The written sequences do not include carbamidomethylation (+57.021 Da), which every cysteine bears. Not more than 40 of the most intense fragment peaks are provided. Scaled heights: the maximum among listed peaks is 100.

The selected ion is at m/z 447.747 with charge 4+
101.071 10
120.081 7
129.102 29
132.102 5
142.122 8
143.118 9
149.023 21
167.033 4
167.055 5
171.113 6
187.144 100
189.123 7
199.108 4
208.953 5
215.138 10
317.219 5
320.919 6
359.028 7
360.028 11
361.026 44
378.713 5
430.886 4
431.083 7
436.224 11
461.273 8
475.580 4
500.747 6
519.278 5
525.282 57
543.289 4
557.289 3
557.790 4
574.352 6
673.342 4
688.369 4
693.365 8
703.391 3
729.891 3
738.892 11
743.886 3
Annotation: 132.102 y1+ +L | 189.123 y2+ +G | 317.219 y3+ +K | 461.273 y5+ +GS | 574.352 y6+ +L | 703.391 y7+ +E | 688.369 y12++ | 738.892 y13++ +T | 525.282 y14+++ +P | 215.138 b2+ +TI | 543.289 b9++ | 171.113 y2-H2O+ | 729.891 y13-H2O++ | 187.144 a2+ | 199.108 PT internal
Leading candidate: TIPTCRKLDELGSKGL
Estimated confidence: very high, 99%
Modified residues: only the fixed ones | Molecular formula: C76H134N22O25S | Intensity explained: 50% | Bond coverage: 9 of 15 | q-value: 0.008 | Taxon: Homo sapiens | Order not shown by the fragments: T1-I2, C5-D9, G12-S13

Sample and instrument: The sample was prepared from Homo sapiens. Sample details: material: prefrontal cortex, sarkosyl-insoluble filament extract; clinical group: FTLD-TDP type C; extract: sarkosyl-insoluble, chymotrypsin digest; fraction: 5. The digesting enzyme was chymotrypsin. Instrument: Q Exactive Plus (fragmentation by HCD).